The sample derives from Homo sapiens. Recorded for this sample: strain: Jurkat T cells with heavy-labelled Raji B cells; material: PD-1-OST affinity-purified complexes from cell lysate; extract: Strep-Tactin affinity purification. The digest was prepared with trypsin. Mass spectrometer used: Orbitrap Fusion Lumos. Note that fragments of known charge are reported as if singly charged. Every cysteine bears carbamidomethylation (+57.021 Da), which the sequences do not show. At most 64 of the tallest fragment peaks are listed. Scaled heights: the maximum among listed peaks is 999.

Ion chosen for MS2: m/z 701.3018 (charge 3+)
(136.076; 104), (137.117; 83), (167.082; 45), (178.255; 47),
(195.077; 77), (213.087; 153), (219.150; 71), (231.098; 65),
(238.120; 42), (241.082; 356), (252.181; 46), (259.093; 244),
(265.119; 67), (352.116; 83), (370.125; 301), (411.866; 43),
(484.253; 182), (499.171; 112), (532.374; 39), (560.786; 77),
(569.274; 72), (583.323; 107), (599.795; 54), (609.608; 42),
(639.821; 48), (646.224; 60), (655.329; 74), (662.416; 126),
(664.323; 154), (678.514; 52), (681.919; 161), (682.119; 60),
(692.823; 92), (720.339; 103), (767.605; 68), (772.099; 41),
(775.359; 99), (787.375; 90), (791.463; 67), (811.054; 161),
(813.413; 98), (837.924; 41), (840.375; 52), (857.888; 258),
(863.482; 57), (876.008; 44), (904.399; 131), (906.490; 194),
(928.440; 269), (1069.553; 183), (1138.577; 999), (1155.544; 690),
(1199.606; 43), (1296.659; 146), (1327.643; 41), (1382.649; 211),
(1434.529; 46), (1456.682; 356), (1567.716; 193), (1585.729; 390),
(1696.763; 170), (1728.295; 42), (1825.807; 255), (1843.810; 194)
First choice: EEEEEEEEYDEGSNLK[+8.0142]K[+8.0142] (firm, 99%)
Matched intensity: 43%
Bond coverage: 9 of 16
Peaks accounted for: 662.416 y(6); 791.463 y(7) +E; 906.490 y(8) +D; 1069.553 y(9) +Y; 1327.643 y(11) +EE; 664.323 y(11) 2+; 1456.682 y(12) +E; 1585.729 y(13) +E; 857.888 y(14) 2+ +E; 1843.810 y(15) +E; 259.093 b(2) +EE; 646.224 b(5) +EEE; 137.117 y(1)-H2O; 1567.716 y(13)-H2O; 1696.763 y(14)-H2O; 1825.807 y(15)-H2O; 241.082 b(2)-H2O; 370.125 b(3)-H2O; 499.171 b(4)-H2O; 231.098 a(2); 136.076 immonium Y